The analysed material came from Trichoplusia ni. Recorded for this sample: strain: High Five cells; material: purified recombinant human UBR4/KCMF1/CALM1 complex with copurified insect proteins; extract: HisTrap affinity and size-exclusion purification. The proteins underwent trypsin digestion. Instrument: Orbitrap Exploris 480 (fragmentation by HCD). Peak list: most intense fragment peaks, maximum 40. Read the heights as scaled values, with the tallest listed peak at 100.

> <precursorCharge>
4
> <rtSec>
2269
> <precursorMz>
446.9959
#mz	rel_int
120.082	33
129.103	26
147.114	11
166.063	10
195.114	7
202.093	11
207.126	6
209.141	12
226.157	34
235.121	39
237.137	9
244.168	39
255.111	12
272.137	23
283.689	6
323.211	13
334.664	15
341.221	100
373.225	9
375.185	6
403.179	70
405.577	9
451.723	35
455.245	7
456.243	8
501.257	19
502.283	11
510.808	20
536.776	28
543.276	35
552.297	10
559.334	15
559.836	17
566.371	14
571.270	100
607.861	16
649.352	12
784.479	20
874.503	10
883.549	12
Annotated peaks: 147.114 [y1+ +K], 244.168 [y2+ +P], 341.221 [y3+ +P], 566.371 [y5+ +PK], 283.689 [y5++], 784.479 [y7+ +AF], 883.549 [y8+ +V], 510.808 [y9++ +H], 559.334 [y10++ +P], 373.225 [y10+++], 607.861 [y11++ +P], 405.577 [y11+++], 272.137 [b2+ +DR], 403.179 [b3+ +M], 202.093 [b3++], 571.270 [b5+ +PA], 334.664 [b6++ +P], 451.723 [b8++ +PH], 501.257 [b9++ +V], 536.776 [b10++ +A], 129.103 [y1-H2O+], 226.157 [y2-H2O+], 323.211 [y3-H2O+], 255.111 [b2-NH3+], 375.185 [a3+], 543.276 [a5+], 195.114 [int PP], 207.126 [int PH-CO], 209.141 [int HV-CO], 235.121 [int PH], 237.137 [int HV], 455.245 [int HVAF], 456.243 [int RMPA], 502.283 [int PPHVA], 552.297 [int PHVAF], 649.352 [int PPHVAF], 120.082 [imm(F)], 559.836 [y10++ 13C]
Best candidate: DRMPAPPHVAFPKPPK 99%
Modified residues: none; Precursor error: -0.6 ppm; Bond coverage: 12 of 15; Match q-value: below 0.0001; Protein's organism: Trichoplusia ni; Neutral mass: 1783.954 Da; Residues whose order the peaks leave open: D1-R2, P4-A5, P12-K13